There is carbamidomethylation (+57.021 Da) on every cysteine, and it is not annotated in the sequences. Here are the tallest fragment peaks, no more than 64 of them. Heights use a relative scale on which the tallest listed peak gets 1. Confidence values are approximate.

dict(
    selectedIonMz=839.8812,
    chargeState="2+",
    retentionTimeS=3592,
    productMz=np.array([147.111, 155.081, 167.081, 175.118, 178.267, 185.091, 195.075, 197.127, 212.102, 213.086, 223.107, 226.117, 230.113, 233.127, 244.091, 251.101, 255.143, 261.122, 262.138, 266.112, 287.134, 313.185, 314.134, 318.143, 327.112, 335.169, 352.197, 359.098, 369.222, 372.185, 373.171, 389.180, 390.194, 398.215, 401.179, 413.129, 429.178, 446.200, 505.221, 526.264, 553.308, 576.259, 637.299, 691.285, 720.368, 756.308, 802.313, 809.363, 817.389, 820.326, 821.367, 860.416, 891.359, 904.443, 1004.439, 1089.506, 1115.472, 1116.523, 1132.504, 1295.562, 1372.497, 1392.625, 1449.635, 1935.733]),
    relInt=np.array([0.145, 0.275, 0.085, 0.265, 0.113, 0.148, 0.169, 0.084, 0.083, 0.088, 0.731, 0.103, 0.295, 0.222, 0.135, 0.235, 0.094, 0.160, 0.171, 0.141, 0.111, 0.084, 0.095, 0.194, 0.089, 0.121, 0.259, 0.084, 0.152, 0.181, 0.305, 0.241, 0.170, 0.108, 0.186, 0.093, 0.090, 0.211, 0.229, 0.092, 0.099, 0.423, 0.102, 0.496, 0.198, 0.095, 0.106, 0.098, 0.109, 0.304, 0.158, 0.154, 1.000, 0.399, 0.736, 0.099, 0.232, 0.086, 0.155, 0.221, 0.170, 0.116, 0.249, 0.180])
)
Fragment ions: 147.11 (y1); 262.14 (y2); 390.19 (y3); 505.22 (y4); 576.26 (y5); 691.29 (y6); 820.33 (y7); 891.36 (y8); 1004.44 (y9); 1132.50 (y10); 1295.56 (y11); 1392.63 (y12); 1449.64 (y13); 230.11 (b2); 287.13 (b3); 372.19 (y3-H2O); 373.17 (y3-NH3); 802.31 (y7-H2O); 1115.47 (y10-NH3); 212.10 (b2-H2O); 213.09 (b2-NH3); 155.08 (int GP); 233.13 (int PY-CO); 244.09 (int DQ); 261.12 (int PY); 313.19 (int QLA); 318.14 (int GPY); 389.18 (int PYQ); 446.20 (int QGPY)
Top hit: TQGPYQLAEDADQDK
Match confidence: confident
Chemical formula: C70H107N19O29 | Theoretical neutral mass: 1677.7482 Da | Share of listed intensity explained: 57% | Bond coverage: 13 of 14 | Observed mass: 1677.748 Da | Stretches of unproven order: T1-Q2

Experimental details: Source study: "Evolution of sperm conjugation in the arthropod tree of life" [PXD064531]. Sample conditions: organism: Cuerna striata; material: spermatostyles (pooled from several males); extract: SDS-PAGE gel slice, in-gel tryptic digest; fraction: gel slice 2. Digested with trypsin. Source instrument: Orbitrap Fusion Lumos.